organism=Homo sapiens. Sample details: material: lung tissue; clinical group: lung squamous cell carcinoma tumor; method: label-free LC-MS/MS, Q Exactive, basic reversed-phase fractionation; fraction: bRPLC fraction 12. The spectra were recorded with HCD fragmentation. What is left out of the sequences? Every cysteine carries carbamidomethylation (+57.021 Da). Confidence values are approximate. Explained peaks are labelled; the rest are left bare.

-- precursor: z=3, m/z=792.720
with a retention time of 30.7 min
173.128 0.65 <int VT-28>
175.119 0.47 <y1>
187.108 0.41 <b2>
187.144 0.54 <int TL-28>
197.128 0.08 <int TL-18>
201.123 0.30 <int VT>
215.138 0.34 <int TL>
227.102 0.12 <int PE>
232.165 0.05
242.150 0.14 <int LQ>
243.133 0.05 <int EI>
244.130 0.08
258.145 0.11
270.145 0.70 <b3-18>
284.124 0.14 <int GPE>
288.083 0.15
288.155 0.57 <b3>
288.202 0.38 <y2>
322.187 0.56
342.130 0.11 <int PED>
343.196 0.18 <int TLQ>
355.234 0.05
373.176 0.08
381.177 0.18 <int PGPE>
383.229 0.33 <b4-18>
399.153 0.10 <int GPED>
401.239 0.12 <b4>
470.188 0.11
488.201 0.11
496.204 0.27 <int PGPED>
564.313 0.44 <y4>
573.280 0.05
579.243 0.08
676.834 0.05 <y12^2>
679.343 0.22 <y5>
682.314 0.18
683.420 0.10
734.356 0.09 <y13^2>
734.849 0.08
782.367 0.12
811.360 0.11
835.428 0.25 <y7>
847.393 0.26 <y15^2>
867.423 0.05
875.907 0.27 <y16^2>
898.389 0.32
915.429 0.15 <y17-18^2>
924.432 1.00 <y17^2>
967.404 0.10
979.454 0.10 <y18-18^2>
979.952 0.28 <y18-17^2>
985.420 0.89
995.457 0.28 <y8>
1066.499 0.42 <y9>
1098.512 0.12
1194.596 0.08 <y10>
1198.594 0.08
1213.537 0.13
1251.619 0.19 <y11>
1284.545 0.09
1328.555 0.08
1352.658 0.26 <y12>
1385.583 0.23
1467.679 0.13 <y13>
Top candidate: SVTLQPGPEDTGKACGVDFEIR (high, 99%)
Elemental formula: C101H162N28O36S | Explained intensity: 72% | Cleavages seen: 17 of 21 | From protein: Beta-arrestin-2 (ARRB2, P32121) | Protein's organism: Homo sapiens | Measured neutral mass: 2375.138 Da | Order not shown by the fragments: S1-V2, P8-E9, G16-V17, F19-E20